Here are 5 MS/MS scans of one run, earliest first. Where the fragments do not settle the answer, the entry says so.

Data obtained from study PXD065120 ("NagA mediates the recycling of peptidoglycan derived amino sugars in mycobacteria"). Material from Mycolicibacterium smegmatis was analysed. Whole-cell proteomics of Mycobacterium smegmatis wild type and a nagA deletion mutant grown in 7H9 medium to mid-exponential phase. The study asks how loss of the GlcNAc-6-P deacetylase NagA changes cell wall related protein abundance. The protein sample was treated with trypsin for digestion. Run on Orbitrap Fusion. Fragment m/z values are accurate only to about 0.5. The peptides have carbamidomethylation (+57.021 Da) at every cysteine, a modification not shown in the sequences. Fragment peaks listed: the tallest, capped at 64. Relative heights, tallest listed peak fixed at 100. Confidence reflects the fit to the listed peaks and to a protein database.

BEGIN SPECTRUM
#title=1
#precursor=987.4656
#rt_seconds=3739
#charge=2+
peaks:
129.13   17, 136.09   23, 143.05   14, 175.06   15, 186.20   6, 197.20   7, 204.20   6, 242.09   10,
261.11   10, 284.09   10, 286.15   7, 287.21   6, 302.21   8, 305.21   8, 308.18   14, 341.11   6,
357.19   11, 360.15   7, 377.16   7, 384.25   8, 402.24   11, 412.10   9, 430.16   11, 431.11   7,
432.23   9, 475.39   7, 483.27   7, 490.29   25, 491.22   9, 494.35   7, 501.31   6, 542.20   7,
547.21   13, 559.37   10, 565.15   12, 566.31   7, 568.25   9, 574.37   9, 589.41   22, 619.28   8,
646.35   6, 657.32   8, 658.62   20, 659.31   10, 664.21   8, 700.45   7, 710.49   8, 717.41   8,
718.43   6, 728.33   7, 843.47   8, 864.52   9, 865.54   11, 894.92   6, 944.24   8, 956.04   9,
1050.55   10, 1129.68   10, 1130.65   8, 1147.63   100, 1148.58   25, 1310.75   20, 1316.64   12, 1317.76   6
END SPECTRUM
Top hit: AAVDSGYYPGQ[+0.9840]FQVGQTGK (55%) or AAVDSGYYPGQFQ[+0.9840]VGQTGK (40%)
What each peak is for the leading candidate: 129.13 -> y_1-H2O; 136.09 -> Imm-Y; 143.05 -> b_2; 186.20 -> y_2-H2O; 204.20 -> y_2; 242.09 -> b_3; 305.21 -> y_3; 357.19 -> b_4; 483.27 -> b_6-H2O; 490.29 -> y_5; 491.22 -> y_5 isotope; 501.31 -> b_6; 574.37 -> y_11^2; 589.41 -> y_6; 646.35 -> b_7-H2O; 664.21 -> b_7; 700.45 -> y_7-NH3; 717.41 -> y_7; 728.33 -> y_13-H2O^2; 864.52 -> y_8; 1050.55 -> y_10; 1129.68 -> y_11-H2O; 1147.63 -> y_11; 1148.58 -> y_11 isotope; 1310.75 -> y_12

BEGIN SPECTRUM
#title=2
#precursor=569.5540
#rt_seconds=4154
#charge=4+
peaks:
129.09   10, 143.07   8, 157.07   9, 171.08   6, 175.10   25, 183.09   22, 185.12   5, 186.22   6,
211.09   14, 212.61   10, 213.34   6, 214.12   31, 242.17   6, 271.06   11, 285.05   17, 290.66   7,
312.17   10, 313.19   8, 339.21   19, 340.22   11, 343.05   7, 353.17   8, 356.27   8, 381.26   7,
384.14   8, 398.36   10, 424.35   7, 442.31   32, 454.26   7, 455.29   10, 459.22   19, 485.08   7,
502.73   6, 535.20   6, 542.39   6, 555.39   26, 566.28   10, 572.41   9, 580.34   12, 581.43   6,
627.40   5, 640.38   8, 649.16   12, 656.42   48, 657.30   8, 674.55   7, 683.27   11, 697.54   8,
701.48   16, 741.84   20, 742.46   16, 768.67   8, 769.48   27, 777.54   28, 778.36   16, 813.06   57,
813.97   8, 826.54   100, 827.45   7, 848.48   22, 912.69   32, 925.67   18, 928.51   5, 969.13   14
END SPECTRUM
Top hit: PLQLGAAAAADRPDVQELFHR (99%)
What each peak is: 157.07 -> y_1-H2O or y_2^2; 175.10 -> y_1; 183.09 -> a_2; 211.09 -> b_2; 290.66 -> b_6^2; 312.17 -> y_2; 339.21 -> b_3; 459.22 -> y_3; 542.39 -> y_14^3; 566.28 -> y_15^3; 572.41 -> y_4; 580.34 -> b_6; 581.43 -> b_6 isotope; 649.16 -> y_10^2; 674.55 -> b_14^2; 697.54 -> y_11-H2O^2; 701.48 -> y_5; 741.84 -> y_12^2; 777.54 -> y_13^2; 813.06 -> y_14^2; 848.48 -> y_15^2; 912.69 -> y_17^2; 928.51 -> y_7; 969.13 -> y_18^2

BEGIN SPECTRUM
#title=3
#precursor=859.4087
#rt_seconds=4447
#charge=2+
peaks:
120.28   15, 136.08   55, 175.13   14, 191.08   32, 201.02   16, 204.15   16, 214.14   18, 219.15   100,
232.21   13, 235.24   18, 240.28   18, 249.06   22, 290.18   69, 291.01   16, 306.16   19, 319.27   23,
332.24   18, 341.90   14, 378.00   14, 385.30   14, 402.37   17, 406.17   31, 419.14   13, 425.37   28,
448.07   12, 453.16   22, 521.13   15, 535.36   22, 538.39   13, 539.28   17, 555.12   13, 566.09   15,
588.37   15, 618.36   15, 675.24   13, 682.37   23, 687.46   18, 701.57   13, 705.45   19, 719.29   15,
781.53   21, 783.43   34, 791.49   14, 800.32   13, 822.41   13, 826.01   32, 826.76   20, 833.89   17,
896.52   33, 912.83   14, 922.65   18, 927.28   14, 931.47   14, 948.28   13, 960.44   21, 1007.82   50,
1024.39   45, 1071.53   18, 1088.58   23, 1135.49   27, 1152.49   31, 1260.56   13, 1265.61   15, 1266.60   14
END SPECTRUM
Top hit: FAAYLQQLTM[+15.9949]ESN[+0.9840]GK (98%)
What each peak is: 136.08 -> Imm-Y; 191.08 -> a_2; 201.02 -> b_2-H2O; 204.15 -> y_2; 219.15 -> b_2; 290.18 -> b_3; 319.27 -> y_3; 406.17 -> y_4; 425.37 -> a_4; 453.16 -> b_4; 535.36 -> y_5; 538.39 -> a_5; 566.09 -> b_5; 682.37 -> y_6; 783.43 -> y_7; 822.41 -> b_7; 896.52 -> y_8; 1024.39 -> y_9; 1135.49 -> y_10-NH3; 1152.49 -> y_10; 1265.61 -> y_11; 1266.60 -> y_11 isotope

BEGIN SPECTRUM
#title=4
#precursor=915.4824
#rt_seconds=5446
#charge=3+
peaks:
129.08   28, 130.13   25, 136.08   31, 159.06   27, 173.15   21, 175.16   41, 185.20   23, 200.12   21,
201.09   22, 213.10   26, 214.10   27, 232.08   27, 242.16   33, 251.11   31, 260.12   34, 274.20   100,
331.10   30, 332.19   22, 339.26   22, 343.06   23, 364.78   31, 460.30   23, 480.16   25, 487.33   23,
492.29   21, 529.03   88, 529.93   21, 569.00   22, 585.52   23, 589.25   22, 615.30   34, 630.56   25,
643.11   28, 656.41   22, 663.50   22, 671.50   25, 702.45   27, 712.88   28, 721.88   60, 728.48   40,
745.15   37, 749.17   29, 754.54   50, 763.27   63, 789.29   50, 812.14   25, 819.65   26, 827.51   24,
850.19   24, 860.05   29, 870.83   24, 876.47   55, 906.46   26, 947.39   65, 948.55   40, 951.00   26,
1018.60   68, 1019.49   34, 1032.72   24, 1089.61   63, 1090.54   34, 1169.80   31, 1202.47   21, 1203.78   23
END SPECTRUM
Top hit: SDASAPNARPVASVTAASIAEFGELRR at M+1 (65%) or something else (35%)
What each peak is: 175.16 -> y_1; 274.20 -> b_3; 331.10 -> y_2; 343.06 -> b_4-H2O; 529.03 -> b_6; 529.93 -> b_6 isotope; 589.25 -> y_10^2; 630.56 -> y_5; 643.11 -> b_7; 712.88 -> b_15^2; 827.51 -> b_18^2; 906.46 -> y_7

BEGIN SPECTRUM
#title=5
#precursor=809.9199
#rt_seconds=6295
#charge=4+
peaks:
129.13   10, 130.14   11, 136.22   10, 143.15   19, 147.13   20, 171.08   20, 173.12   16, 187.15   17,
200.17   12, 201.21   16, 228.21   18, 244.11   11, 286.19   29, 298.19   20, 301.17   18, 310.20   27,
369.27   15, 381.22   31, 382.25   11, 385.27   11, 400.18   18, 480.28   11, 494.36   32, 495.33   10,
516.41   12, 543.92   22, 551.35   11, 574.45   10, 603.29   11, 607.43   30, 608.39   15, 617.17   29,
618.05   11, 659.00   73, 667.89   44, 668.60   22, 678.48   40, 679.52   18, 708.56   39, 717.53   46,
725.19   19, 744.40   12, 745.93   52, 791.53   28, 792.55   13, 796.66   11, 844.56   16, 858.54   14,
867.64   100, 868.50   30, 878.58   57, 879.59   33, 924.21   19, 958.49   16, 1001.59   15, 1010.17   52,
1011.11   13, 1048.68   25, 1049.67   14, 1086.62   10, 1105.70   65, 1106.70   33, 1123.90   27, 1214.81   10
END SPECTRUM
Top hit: GLDPSHHVN[+0.9840]GAFTVGENIGDLGGLSIALLAYK (85%) or something else (15%)
What each peak is: 129.13 -> y_1-H2O; 130.14 -> y_1-NH3; 136.22 -> Imm-Y; 143.15 -> a_2; 147.13 -> y_1; 171.08 -> b_2; 286.19 -> b_3; 310.20 -> y_2; 381.22 -> y_3; 382.25 -> y_3 isotope; 494.36 -> y_4; 495.33 -> y_4 isotope; 543.92 -> b_11^2; 607.43 -> y_5; 608.39 -> y_5 isotope; 678.48 -> y_6; 679.52 -> y_6 isotope; 717.53 -> b_14^2; 744.40 -> b_7; 745.93 -> b_15^2; 791.53 -> y_7; 792.55 -> y_7 isotope; 858.54 -> b_17-H2O^2; 867.64 -> b_17^2; 878.58 -> y_8; 879.59 -> y_8 isotope; 924.21 -> b_18^2; 958.49 -> b_9; 1010.17 -> b_20^2; 1048.68 -> y_10; 1049.67 -> y_10 isotope; 1105.70 -> y_11; 1106.70 -> y_11 isotope; 1123.90 -> b_23^2; 1214.81 -> b_25-H2O^2